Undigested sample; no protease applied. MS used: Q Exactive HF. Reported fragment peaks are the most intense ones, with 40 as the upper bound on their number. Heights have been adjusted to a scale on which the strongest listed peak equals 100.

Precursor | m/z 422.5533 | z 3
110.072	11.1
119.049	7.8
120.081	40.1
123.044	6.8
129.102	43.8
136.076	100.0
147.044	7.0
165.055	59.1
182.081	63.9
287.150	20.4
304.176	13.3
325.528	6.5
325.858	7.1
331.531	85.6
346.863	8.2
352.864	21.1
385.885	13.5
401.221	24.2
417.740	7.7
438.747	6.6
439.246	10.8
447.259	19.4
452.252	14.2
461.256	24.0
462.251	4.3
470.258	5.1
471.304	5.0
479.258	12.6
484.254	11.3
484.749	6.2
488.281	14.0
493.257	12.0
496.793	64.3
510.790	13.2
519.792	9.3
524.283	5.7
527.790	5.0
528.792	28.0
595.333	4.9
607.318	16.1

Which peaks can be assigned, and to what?
imm(F) = 120.081, imm(Y) = 136.076, y1 = 182.081, b2-17 = 287.150, b2 = 304.176, parent-64^3+ = 401.221, a3 = 439.246, b7-18^2+ = 484.254, b7^2+ = 493.257, y4 = 524.283, b4 = 595.333, y5-64 = 607.318

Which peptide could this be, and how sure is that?
  FRYKM(ox)RSVY (prob. 0.99)

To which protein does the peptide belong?
Large ribosomal subunit protein uL6 (RPL9, P32969), residues 88 to 96.

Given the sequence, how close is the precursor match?
Calculated m/z: 422.5535; error: -0.5 ppm.

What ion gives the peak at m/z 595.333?
The ion b4 accounts for m/z 595.333: the first 4 residues (FRYK), charge 1+.

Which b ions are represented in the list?
b2, b4 and b7.